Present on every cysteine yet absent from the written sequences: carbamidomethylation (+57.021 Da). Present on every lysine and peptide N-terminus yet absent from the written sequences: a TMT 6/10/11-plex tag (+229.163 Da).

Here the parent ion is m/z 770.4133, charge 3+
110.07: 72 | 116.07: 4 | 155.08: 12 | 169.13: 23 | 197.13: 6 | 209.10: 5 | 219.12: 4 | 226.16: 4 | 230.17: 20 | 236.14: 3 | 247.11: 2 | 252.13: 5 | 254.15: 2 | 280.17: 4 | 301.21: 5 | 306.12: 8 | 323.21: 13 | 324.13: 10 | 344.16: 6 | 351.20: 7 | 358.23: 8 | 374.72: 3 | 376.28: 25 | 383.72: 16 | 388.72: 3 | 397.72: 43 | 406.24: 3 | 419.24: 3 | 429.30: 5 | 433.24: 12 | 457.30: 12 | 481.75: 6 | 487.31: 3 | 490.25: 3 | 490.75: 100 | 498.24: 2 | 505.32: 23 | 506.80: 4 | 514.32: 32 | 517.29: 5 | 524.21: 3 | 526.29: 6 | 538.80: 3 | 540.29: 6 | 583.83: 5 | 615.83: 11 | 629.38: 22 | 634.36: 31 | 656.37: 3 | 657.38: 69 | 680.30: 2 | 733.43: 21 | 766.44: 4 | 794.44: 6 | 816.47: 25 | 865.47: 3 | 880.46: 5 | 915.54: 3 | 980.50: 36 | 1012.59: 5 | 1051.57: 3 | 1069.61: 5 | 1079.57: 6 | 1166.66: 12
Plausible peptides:
#1 AGVGE[+14.0157]HADVPGPVM[+15.9949]VEEK (highly likely)
Mods: methylation on E5 and oxidation on M14; Chemical formula: C95[13C]8H167N23[15N]2O32S; Calculated monoisotopic mass: 2308.2139 Da; Matched intensity: 90%; Backbone bonds with an ion: 15 of 17; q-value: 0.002; Measured neutral mass: 2308.218 Da; Order not fixed by the main ion series: P10-G11, P12-V13
Annotation:
m/z 376.28: y1
m/z 505.32: y2
m/z 634.36: y3
m/z 733.43: y4
m/z 880.46: y5
m/z 538.80: y7(2+)
m/z 615.83: y9(2+)
m/z 301.21: b1
m/z 358.23: b2
m/z 457.30: b3
m/z 514.32: b4
m/z 657.38: b5
m/z 794.44: b6
m/z 397.72: b6(2+)
m/z 865.47: b7
m/z 433.24: b7(2+)
m/z 980.50: b8
m/z 490.75: b8(2+)
m/z 1079.57: b9
m/z 540.29: b9(2+)
m/z 487.31: y2-H2O
m/z 816.47: y5-CH4SO
m/z 915.54: y6-CH4SO
m/z 1012.59: y7-CH4SO
m/z 506.80: y7-CH4SO(2+)
m/z 1069.61: y8-CH4SO
m/z 1166.66: y9-CH4SO
m/z 583.83: y9-CH4SO(2+)
m/z 388.72: b6-H2O(2+)
m/z 481.75: b8-H2O(2+)
m/z 429.30: a3
m/z 629.38: a5
m/z 766.44: a6
m/z 1051.57: a9
m/z 155.08: internal PG
m/z 169.13: internal VP-CO
m/z 197.13: internal VP
m/z 209.10: internal HA
m/z 219.12: internal VM[+15.9949]-CO
m/z 247.11: internal VM[+15.9949]
m/z 252.13: internal PGP
m/z 254.15: internal VPG
m/z 324.13: internal HAD
m/z 344.16: internal PVM[+15.9949]
m/z 351.20: internal VPGP
m/z 498.24: internal PGPVM[+15.9949]
m/z 110.07: imm. H
m/z 230.17: whole tag

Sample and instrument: Source species: Mus musculus. Conditions of this sample: strain: C57BL/6 background; material: tibialis anterior muscle; health: mixed: healthy and Duchenne muscular dystrophy models; time: 16 weeks of age; multiplexed genotypes: wild type, mdx, mdx52 (3 mice each); fraction: IEF fraction 67. Proteins were cut into peptides with trypsin. Setup: Q Exactive, HCD.